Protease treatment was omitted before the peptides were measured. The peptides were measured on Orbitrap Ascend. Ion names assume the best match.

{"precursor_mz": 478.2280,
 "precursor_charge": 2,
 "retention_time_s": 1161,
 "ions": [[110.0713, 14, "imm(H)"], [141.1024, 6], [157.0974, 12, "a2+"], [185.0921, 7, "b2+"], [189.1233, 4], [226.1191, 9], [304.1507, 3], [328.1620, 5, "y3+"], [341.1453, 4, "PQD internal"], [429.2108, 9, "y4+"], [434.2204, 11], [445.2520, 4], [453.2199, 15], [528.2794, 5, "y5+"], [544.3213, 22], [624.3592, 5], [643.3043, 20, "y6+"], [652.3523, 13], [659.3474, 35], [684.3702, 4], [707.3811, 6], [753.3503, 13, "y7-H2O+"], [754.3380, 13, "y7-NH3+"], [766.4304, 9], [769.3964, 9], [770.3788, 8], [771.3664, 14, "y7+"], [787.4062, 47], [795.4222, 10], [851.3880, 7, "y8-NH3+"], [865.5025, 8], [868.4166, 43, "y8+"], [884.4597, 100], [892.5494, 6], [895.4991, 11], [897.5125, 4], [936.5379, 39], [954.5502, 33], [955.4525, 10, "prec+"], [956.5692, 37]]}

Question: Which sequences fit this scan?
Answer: SPQDVTTHA
Estimated confidence: confident, 99%

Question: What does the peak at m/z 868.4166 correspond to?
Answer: For m/z 868.4166, the assignment is y8+: the last 8 residues (PQDVTTHA), charge 1+.